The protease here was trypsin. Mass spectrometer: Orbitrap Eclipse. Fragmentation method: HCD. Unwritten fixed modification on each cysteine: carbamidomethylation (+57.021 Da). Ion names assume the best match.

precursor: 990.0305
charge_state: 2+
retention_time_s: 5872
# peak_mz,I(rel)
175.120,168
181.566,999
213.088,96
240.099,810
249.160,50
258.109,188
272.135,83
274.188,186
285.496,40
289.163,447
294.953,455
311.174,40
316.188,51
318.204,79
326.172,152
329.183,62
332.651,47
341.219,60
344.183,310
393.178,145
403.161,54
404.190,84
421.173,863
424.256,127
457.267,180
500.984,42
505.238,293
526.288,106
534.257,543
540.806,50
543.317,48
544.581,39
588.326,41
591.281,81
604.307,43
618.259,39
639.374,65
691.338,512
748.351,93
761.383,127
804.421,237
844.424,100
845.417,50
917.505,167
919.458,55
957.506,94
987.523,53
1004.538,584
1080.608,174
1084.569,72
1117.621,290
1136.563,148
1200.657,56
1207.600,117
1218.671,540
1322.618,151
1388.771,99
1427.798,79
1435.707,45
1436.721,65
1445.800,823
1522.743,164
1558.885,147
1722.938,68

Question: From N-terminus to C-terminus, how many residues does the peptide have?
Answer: 17 residues in total.

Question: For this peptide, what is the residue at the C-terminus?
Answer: Arginine, symbol R.

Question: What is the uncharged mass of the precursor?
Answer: Computed: 1978.046 Da. Method: (m/z − 1.00728) × 2.

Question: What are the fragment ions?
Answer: 175.12 -> y1; 240.10 -> b2-18; 258.11 -> b2; 272.14 -> y2-17; 289.16 -> y2; 311.17 -> int GK(+42.01)T-18; 329.18 -> int GK(+42.01)T; 341.22 -> int IGK(+42.01); 393.18 -> a3; 403.16 -> b3-18; 404.19 -> y3; 421.17 -> b3; 505.24 -> y4; 534.26 -> b4; 588.33 -> b10^2; 591.28 -> b5; 604.31 -> y5; 691.34 -> y6; 761.38 -> b6; 804.42 -> y7; 844.42 -> b7-18; 917.51 -> y8; 957.51 -> b8-18; 1004.54 -> y9; 1117.62 -> y10; 1200.66 -> y11-18; 1218.67 -> y11; 1388.77 -> y12; 1427.80 -> y13-18; 1445.80 -> y13; 1558.89 -> y14

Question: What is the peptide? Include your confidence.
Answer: (+42.01)-SQYIGK(+42.01)TISLISVTDNR
Confidence: secure
Competing matches: none

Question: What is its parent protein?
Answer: Protein SCD6 (SCD6, P45978), residues 2 to 18.

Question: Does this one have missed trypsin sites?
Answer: None present.

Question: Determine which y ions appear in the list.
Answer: y1, y2, y3, y4, y5, y6, y7, y8, y9, y10, y11, y12, y13 and y14.